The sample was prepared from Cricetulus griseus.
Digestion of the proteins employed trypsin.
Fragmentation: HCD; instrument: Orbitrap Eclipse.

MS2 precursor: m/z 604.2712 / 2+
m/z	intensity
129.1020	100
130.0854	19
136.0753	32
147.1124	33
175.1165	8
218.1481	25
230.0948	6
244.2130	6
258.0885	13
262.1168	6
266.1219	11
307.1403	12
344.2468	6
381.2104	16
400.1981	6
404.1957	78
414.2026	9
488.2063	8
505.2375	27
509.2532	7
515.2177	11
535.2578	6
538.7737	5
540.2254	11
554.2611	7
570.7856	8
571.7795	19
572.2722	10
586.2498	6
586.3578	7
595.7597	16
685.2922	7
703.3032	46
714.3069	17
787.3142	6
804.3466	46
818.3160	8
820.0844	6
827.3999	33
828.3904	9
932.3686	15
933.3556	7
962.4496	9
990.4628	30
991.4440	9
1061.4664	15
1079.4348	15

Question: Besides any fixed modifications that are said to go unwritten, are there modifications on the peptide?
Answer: Yes, it carries carbamidomethylation on C9.

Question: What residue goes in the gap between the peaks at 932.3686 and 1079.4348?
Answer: Measured gap 147.0662 versus residue mass 147.0684: a match to phenylalanine (F).

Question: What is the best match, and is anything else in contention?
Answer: KFNDPSDPC(cam)K (very high, 99%)

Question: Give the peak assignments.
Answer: 129.1020 [y(1)-H2O+] | 130.0854 [y(1)-NH3+] | 147.1124 [y(1)+] | 230.0948 [int. PC(cam)-CO] | 258.0885 [int. PC(cam)] | 262.1168 [int. FN] | 307.1403 [y(2)+] | 404.1957 [y(3)+] | 488.2063 [b(4)-NH3+] | 505.2375 [b(4)+] | 540.2254 [y(9)++] | 595.7597 [parent-NH3++] | 685.2922 [y(6)-H2O+] | 703.3032 [y(6)+] | 787.3142 [b(7)-NH3+] | 804.3466 [b(7)+] | 818.3160 [y(7)+] | 932.3686 [y(8)+] | 1079.4348 [y(9)+]
Apparently also in the isolation window: GGREDQALYAK [z=2] - 218.1481 [y(2)+] | 381.2104 [y(3)+] | 515.2177 [b(5)+] | 714.3069 [b(7)+] | 827.3999 [b(8)+] | 990.4628 [b(9)+]